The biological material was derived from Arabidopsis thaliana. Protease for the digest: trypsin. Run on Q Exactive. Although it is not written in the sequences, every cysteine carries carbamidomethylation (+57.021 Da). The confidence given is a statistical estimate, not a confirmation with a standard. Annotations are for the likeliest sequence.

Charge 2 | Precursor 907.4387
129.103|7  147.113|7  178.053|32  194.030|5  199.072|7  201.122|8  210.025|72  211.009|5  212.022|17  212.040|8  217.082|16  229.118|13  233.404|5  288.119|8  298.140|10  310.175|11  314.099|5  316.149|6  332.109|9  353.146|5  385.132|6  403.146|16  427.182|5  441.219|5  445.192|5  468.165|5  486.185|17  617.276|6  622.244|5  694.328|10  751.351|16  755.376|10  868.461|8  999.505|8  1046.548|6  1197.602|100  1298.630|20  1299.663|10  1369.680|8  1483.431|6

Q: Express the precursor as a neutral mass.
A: It is 1812.863 Da, since (m/z − 1.00728) × 2 gives that value.

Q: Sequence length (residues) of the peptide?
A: Its length is 16 residues.

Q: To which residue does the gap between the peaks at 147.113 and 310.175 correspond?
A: Observed 163.062, residue mass 163.063, matched to tyrosine (Y).

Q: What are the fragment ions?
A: 147.11 = y1 +K | 310.18 = y2 +Y | 441.22 = y3 +M | 755.38 = y6 +NSL | 868.46 = y7 +L | 999.51 = y8 +M | 1197.60 = y10 +PT | 1298.63 = y11 +T | 1369.68 = y12 +A | 229.12 = b2 +ID | 316.15 = b3 +S | 445.19 = b4 +E | 617.28 = b6 +AT | 129.10 = y1-H2O | 298.14 = b3-H2O | 427.18 = b4-H2O | 201.12 = a2 | 199.07 = int SE-H2O | 217.08 = int SE | 288.12 = int SEA | 314.10 = int DSE-H2O | 332.11 = int DSE | 403.15 = int DSEA

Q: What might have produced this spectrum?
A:
* IDSEATPTMLNSLMYK	very high

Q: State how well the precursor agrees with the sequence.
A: Calc. m/z 907.4392, error -0.5 ppm.

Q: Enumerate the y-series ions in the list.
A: y1, y2, y3, y6, y7, y8, y10, y11 and y12.

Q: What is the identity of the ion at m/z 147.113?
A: m/z 147.113 is due to y1, that is, the last residue (K), charge 1+.